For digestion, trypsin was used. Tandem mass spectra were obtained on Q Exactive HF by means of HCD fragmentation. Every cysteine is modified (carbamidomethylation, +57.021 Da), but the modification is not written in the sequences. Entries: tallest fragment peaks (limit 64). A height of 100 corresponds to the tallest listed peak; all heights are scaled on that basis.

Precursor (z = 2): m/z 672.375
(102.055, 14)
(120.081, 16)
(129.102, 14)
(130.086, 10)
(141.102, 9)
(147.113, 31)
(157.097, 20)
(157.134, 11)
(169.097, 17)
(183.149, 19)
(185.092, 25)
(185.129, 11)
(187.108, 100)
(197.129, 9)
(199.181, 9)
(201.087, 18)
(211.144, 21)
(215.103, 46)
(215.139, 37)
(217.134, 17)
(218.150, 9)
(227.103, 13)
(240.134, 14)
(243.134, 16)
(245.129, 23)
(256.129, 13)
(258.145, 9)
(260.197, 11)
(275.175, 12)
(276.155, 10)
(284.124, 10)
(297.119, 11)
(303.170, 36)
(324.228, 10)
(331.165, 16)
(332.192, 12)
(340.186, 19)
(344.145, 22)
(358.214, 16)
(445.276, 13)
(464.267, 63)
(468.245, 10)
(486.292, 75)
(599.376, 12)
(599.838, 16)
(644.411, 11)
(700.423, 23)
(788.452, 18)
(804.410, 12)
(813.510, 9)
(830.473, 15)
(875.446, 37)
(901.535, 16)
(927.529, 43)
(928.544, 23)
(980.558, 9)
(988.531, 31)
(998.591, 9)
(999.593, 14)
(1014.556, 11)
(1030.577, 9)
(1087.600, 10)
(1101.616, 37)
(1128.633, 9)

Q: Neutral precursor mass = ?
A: 1342.735 Da [(m/z − 1.00728) × 2].

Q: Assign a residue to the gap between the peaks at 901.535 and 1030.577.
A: Here the gap is 129.042, a match for glutamate (E) with its residue mass of 129.043.

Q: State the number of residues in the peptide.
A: It contains 12 residues.

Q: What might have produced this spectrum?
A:
1) ELAELEQSLLAK 98%

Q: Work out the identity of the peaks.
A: a1 102.055; y1-H2O 129.102; y1-NH3 130.086; y1 147.113; a2 215.139; y2 218.150; b2 243.134; y7 788.452; y8 901.535; y9 1030.577; y10 1101.616
Likely co-fragmented peptide: DVEANLTLPLEK/2 at m/z 671.37, with b2 215.103; y2 276.155; b3 344.145; y4 486.292; y5 599.376; y6 700.423; y7 813.510; y9 998.591